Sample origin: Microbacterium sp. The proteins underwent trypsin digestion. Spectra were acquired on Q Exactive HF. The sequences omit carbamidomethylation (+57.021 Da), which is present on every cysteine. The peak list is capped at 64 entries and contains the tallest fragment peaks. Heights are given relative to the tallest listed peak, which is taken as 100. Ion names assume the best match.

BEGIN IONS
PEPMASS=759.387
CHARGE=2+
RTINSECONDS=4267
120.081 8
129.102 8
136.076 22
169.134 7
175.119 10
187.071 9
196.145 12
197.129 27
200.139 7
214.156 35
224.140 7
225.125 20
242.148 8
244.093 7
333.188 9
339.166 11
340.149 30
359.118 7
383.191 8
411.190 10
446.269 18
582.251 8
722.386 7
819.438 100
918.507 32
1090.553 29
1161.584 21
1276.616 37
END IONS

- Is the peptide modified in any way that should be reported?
  No reportable modification.

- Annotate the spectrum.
  imm F 120.081, VP-CO internal 169.134, y1+ 175.119, DA internal 187.071, VP internal 197.129, a2+ 214.156, b2-H2O+ 224.140, b2-NH3+ 225.125, b2+ 242.148, DAG internal 244.093, y3+ 333.188, b3-H2O+ 339.166, b3-NH3+ 340.149, DAGD internal 359.118, b4-NH3+ 411.190, y4+ 446.269, b6-H2O+ 582.251, y6+ 722.386, y7+ 819.438, y8+ 918.507, y10+ 1090.553, y11+ 1161.584, y12+ 1276.616

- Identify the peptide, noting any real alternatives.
  QLDAGDVPFEIGTR
ID confidence: 0.99
Runners-up: -